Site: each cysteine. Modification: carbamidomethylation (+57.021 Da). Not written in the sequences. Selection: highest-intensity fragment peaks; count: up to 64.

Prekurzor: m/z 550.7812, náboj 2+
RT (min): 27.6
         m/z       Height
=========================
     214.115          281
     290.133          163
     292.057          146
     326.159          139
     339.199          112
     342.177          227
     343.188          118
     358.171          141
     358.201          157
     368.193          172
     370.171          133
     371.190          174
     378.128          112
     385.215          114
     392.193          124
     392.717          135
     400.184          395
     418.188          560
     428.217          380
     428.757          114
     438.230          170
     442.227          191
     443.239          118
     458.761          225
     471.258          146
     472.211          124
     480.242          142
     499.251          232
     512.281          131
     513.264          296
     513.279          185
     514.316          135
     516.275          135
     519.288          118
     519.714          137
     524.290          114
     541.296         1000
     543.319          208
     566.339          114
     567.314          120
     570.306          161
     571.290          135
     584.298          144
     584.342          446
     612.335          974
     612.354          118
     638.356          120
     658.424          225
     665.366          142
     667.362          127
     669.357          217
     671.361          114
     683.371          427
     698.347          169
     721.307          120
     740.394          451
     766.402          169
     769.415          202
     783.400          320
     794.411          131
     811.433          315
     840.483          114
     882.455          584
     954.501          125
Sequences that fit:
1. AAAVDLAAQAAE, probability 99%
Mods: none
Elemental formula: C46H77N13O18
Calculated mass: 1099.5510 Da
Precursor error: -2.8 ppm
Intensity explained: 45%
Bonds covered: 7 of 11
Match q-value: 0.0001
Protein match: ATP synthase subunit b (atpF, Q9AB66)
Position in protein: 130-141
Taxon: Caulobacter vibrioides
Cleavage: one end was not made by the enzyme
Order not fixed by the main ion series: V4-D5, A11-E12
Annotated peaks:
mz,ion
214.115,b3
290.133,y3
342.177,int AAQA
371.190,int DLAA
400.184,y4-H2O
418.188,y4
428.217,b5
472.211,y5-NH3
541.296,b6
584.342,a7
612.335,b7
665.366,b8-H2O
683.371,b8
794.411,b9-NH3
811.433,b9
882.455,b10

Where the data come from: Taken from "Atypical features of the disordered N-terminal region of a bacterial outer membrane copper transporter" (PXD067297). The sample analysed here came from Caulobacter vibrioides NA1000. Conditions of this sample: strain: NA1000; medium: PYE. The sample was digested using trypsin. The instrument used was timsTOF Pro.